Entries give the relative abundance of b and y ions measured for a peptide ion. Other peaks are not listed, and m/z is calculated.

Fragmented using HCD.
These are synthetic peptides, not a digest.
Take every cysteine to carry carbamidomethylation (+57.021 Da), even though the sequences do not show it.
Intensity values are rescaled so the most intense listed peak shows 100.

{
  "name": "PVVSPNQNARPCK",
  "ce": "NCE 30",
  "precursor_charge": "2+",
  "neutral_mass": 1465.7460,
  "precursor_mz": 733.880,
  "peakList": [[147.113,1.5,"y1"],[197.128,100.0,"b2"],[296.197,45.5,"b3"],[307.143,1.8,"y2"],[383.229,36.5,"b4"],[404.196,18.9,"y3"],[542.769,48.4,"y9(2+)"],[560.297,6.0,"y4"],[586.285,39.6,"y10(2+)"],[631.334,5.1,"y5"],[635.820,46.0,"y11(2+)"],[660.828,1.9,"b12(2+)"],[685.354,12.4,"y12(2+)"],[745.377,9.9,"y6"],[873.436,2.4,"y7"],[987.479,6.4,"y8"],[1063.564,10.2,"b10"],[1084.532,97.1,"y9"],[1171.564,68.5,"y10"],[1270.632,38.7,"y11"],[1369.700,2.1,"y12"]]
}

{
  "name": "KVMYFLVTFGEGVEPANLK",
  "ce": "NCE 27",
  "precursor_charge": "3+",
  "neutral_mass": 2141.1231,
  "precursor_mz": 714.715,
  "peakList": [[147.113,11.2,"y1"],[260.197,10.3,"y2"],[271.668,6.7,"y5(2+)"],[374.240,6.3,"y3"],[445.277,4.4,"y4"],[507.267,6.6,"y10(2+)"],[522.274,9.8,"b4"],[542.330,100.0,"y5"],[580.801,6.0,"y11(2+)"],[593.820,7.4,"b10(2+)"],[631.325,4.6,"y12(2+)"],[658.341,6.6,"b11(2+)"],[669.343,15.9,"b5"],[671.372,64.9,"y6"],[686.852,5.3,"b12(2+)"],[770.441,20.4,"y7"],[782.427,40.3,"b6"],[827.462,79.2,"y8"],[881.495,44.2,"b7"],[884.953,4.0,"b16(2+)"],[892.467,4.6,"y16(2+)"],[956.505,19.9,"y9"],[982.543,31.5,"b8"],[1013.526,54.7,"y10"],[1129.611,9.1,"b9"],[1160.595,18.7,"y11"],[1186.633,7.5,"b10"],[1261.642,10.7,"y12"],[1315.676,5.2,"b11"],[1372.697,14.7,"b12"]]
}

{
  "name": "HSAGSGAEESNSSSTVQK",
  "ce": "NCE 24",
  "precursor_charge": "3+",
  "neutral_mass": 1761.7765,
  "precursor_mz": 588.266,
  "peakList": [[147.113,23.6,"y1"],[225.098,5.7,"b2"],[249.109,1.7,"b6(2+)"],[275.171,23.6,"y2"],[284.627,18.7,"b7(2+)"],[296.135,3.1,"b3"],[325.179,1.6,"y6(2+)"],[349.149,30.7,"b8(2+)"],[353.157,1.7,"b4"],[368.695,2.8,"y7(2+)"],[374.240,10.4,"y3"],[413.670,44.1,"b9(2+)"],[425.717,9.0,"y8(2+)"],[440.189,6.8,"b5"],[457.186,27.0,"b10(2+)"],[469.233,9.3,"y9(2+)"],[475.287,16.1,"y4"],[497.210,34.9,"b6"],[514.207,4.5,"b11(2+)"],[533.754,6.5,"y10(2+)"],[557.723,47.4,"b12(2+)"],[562.320,33.6,"y5"],[568.247,85.3,"b7"],[598.276,2.6,"y11(2+)"],[601.239,1.7,"b13(2+)"],[649.352,72.1,"y6"],[695.279,2.0,"b15(2+)"],[697.290,100.0,"b8"],[736.384,78.1,"y7"],[808.843,1.5,"b17(2+)"],[826.333,68.1,"b9"],[850.427,58.4,"y8"],[913.365,19.4,"b10"],[937.458,48.9,"y9"],[1027.408,7.9,"b11"],[1066.501,15.7,"y10"],[1195.544,1.3,"y11"],[1288.504,1.2,"b14"]]
}

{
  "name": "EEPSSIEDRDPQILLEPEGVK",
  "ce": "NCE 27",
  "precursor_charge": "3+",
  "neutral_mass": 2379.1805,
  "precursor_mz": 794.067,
  "peakList": [[147.113,4.6,"y1"],[246.181,1.1,"y2"],[259.092,31.4,"b2"],[303.203,8.9,"y3"],[356.145,1.8,"b3"],[386.216,1.5,"y7(2+)"],[432.245,1.2,"y4"],[442.758,4.3,"y8(2+)"],[443.177,2.0,"b4"],[499.300,1.2,"y9(2+)"],[529.298,48.2,"y5"],[530.209,1.7,"b5"],[611.856,26.6,"y11(2+)"],[643.293,2.0,"b6"],[658.341,31.7,"y6"],[692.305,9.6,"b12(2+)"],[747.420,7.6,"y13(2+)"],[748.847,8.6,"b13(2+)"],[771.425,60.8,"y7"],[804.933,19.5,"y14(2+)"],[861.931,4.4,"b15(2+)"],[869.455,60.7,"y15(2+)"],[884.509,66.6,"y8"],[925.997,29.8,"y16(2+)"],[969.513,42.5,"y17(2+)"],[997.593,25.8,"y9"],[1013.029,34.5,"y18(2+)"],[1061.555,100.0,"y19(2+)"],[1117.545,1.2,"b20(2+)"],[1158.491,6.5,"b10"],[1222.704,8.4,"y11"],[1337.731,0.9,"y12"],[1383.602,2.4,"b12"]]
}

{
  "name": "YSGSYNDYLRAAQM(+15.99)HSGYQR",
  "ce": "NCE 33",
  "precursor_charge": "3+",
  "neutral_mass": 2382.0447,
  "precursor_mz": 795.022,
  "peakList": [[175.119,38.1,"y1"],[251.103,76.0,"b2"],[308.124,11.8,"b3"],[374.180,14.1,"y6(2+)"],[395.156,19.7,"b4"],[447.698,11.1,"y7(2+)"],[523.262,30.0,"y4"],[610.294,59.6,"y5"],[660.815,20.2,"y11(2+)"],[717.357,24.2,"y12(2+)"],[747.353,52.5,"y6"],[798.889,68.0,"y13(2+)"],[856.402,49.8,"y14(2+)"],[894.389,14.5,"y7"],[913.424,84.6,"y15(2+)"],[994.955,54.9,"y16(2+)"],[1022.447,14.9,"y8"],[1038.471,28.9,"y17(2+)"],[1066.982,100.0,"y18(2+)"],[1110.498,82.6,"y19(2+)"],[1164.521,6.1,"y10"]]
}

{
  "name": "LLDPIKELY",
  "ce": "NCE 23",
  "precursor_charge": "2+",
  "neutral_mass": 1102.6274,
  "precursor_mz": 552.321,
  "peakList": [[182.081,43.0,"y1"],[227.175,20.9,"b2"],[342.202,18.0,"b3"],[439.237,14.5,"y7(2+)"],[552.303,100.0,"y4"],[762.440,28.3,"y6"],[809.477,11.8,"b7"],[877.467,58.7,"y7"],[922.561,15.6,"b8"]]
}

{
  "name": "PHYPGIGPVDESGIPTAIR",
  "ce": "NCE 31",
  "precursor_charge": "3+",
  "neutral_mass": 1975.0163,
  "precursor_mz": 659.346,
  "peakList": [[175.119,16.9,"y1"],[235.119,16.0,"b2"],[279.174,23.3,"y5(2+)"],[288.203,4.1,"y2"],[359.240,3.1,"y3"],[398.182,8.6,"b3"],[410.211,5.9,"b8(2+)"],[460.288,4.2,"y4"],[517.259,3.8,"b10(2+)"],[552.257,4.9,"b5"],[557.341,100.0,"y5"],[581.780,7.1,"b11(2+)"],[625.296,4.5,"b12(2+)"],[627.838,6.5,"y12(2+)"],[653.807,16.7,"b13(2+)"],[656.349,5.0,"y13(2+)"],[665.341,16.9,"b6"],[722.362,19.9,"b7"],[727.446,24.8,"y7"],[814.478,19.8,"y8"],[819.415,3.9,"b8"],[943.521,7.9,"y9"],[1033.510,7.5,"b10"],[1058.548,12.9,"y10"],[1306.606,15.2,"b13"],[1419.690,7.1,"b14"]]
}